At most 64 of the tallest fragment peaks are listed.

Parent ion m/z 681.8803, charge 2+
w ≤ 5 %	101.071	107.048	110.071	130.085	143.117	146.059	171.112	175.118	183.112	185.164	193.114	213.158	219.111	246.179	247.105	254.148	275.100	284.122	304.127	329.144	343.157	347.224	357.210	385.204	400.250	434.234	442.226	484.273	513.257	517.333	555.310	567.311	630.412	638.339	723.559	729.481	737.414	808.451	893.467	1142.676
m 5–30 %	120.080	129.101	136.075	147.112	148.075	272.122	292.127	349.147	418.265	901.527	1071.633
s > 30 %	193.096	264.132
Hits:
1. (+57.02)-YAGIGDVIVATVK, good
Formula: C62H103N15O19
Explained intensity: 75%
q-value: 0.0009
Protein: Large ribosomal subunit protein uL14 (rplN, Q9L0D0)
Position in protein: 32-44
Precursor neutral mass: 1361.746 Da
Residues whose order the peaks leave open: G5-D6
Fragment matches: {"193.10": "a1", "264.13": "a2", "292.13": "b2", "349.15": "b3", "136.08": "immonium Y", "901.53": "y9", "1071.63": "y11", "418.27": "y4", "147.11": "y1", "272.12": "int(GDV)", "129.10": "y1-18", "347.22": "y3", "130.09": "y1-17", "517.33": "y5", "171.11": "int(GI)", "143.12": "int(GI-28)", "385.20": "int(IGDV)", "343.16": "int(GIGD)", "246.18": "y2", "630.41": "y6", "185.16": "int(VI-28)", "213.16": "int(VI)", "400.25": "y4-18", "1142.68": "y12", "729.48": "y7"}

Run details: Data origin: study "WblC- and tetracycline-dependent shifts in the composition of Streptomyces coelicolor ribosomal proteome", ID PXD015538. Source species: Streptomyces coelicolor A3(2). Experimental condition: strain: A3(2); material: 70S ribosome fraction; genotype: wild type; treatment: untreated. Proteins were proteolysed with trypsin. Instrument: Q Exactive, HCD.